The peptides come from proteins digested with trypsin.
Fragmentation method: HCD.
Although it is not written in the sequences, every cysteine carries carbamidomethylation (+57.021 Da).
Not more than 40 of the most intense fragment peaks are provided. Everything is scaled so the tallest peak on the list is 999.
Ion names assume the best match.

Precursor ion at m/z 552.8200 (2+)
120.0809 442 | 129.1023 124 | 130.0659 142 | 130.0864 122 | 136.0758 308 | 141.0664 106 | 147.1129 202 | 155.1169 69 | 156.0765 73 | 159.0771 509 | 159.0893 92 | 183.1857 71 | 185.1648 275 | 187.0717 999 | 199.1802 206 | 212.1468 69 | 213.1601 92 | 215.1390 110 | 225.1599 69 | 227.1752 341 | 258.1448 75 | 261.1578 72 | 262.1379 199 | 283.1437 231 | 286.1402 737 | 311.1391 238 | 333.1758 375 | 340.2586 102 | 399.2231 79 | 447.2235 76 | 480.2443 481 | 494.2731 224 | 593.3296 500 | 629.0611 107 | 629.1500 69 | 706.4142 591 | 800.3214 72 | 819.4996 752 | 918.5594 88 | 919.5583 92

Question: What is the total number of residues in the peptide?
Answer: Residue count: 10.

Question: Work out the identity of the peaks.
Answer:
* 120.0809 = imm. F
* 129.1023 = y1-H2O
* 130.0864 = y1-NH3
* 147.1129 = y1
* 159.0771 = a2
* 185.1648 = int(VL-CO)
* 187.0717 = b2
* 199.1802 = int(LL-CO)
* 213.1601 = int(VL)
* 227.1752 = int(LL)
* 258.1448 = a3
* 261.1578 = int(LF)
* 262.1379 = y2
* 286.1402 = b3
* 333.1758 = y3
* 340.2586 = int(LLL)
* 399.2231 = b4
* 447.2235 = int(LFAN[Deamidated])
* 480.2443 = y4
* 593.3296 = y5
* 706.4142 = y6
* 819.4996 = y7
* 918.5594 = y8
* 919.5583 = y8 M+1

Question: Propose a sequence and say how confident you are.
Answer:
* DAVLLLFAN[Deamidated]K, probability 99%

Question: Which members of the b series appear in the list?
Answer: b2, b3 and b4.

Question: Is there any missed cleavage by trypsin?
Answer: No site was missed.